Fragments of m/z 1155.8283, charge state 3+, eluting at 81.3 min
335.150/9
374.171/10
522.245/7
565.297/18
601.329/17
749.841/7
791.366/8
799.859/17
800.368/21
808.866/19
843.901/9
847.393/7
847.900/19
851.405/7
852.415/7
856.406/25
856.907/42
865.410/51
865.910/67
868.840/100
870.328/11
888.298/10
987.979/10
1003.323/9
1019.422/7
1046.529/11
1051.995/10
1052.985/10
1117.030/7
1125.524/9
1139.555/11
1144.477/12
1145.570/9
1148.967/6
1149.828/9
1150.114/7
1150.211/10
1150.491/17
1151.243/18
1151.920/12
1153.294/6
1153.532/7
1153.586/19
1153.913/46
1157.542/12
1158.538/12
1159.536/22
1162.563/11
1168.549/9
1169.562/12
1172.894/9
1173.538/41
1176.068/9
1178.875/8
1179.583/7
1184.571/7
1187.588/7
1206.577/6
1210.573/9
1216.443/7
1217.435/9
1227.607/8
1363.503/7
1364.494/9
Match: YVSSKPFSC[Carbamidomethyl]LDGSSTIPFEFVNDDYC[Carbamidomethyl]DC[Carbamidomethyl]R
Confidence: 0.90
Alternatives: none close
Modifications: carbamidomethylation on C9, carbamidomethylation on C26 and carbamidomethylation on C28
Molecular formula: C150H217N37O52S3
Calculated mass: 3464.4635 Da
Precursor error: -0.1 ppm
Intensity explained: 49%
Backbone bonds with an ion: 10 of 28
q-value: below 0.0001
Neutral mass: 3464.463 Da
Residues whose order the peaks leave open: Y1-K5, P6-L10, D11-S13, S14-T15, P17-E19, V21-N22, D24-D27, C28-R29
Fragment assignments: 335.150 -> y2 | 374.171 -> internal PFE | 565.297 -> b5 | 749.841 -> b14-17(2+) | 799.859 -> b15-18(2+) | 800.368 -> b15-18(2+) isotope | 808.866 -> b15(2+) | 856.406 -> b16-18(2+) | 856.907 -> b16-17(2+) | 865.410 -> b16(2+) | 865.910 -> b16(2+) isotope | 868.840 -> y13(2+) | 888.298 -> y6 | 1003.323 -> y7 | 1019.422 -> y16(2+) | 1051.995 -> b19(2+) | 1117.030 -> b20-17(2+) | 1125.524 -> b20(2+) | 1148.967 -> y19(2+) | 1149.828 -> parent-18(3+) | 1169.562 -> b10 | 1216.443 -> y9 | 1363.503 -> y10

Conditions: Sample origin: Adineta vaga. The sample: material: whole animal soluble protein extract. Digestion enzyme: trypsin. These spectra were measured on timsTOF Pro.